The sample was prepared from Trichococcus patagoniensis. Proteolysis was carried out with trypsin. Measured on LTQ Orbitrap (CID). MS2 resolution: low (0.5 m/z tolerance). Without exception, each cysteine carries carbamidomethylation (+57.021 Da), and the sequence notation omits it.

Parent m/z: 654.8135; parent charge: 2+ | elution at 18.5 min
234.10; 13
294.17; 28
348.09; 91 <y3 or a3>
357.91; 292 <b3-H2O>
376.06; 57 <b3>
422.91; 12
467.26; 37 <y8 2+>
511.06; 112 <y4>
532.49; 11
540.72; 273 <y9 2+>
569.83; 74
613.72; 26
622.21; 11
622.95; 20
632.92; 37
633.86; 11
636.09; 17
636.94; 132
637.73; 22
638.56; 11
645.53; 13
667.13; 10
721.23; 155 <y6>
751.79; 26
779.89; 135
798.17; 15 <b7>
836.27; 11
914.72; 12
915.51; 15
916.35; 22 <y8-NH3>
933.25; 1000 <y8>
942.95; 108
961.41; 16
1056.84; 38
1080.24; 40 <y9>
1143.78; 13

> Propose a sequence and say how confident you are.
{"EVM(ox)PDPIYNSK": 0.99}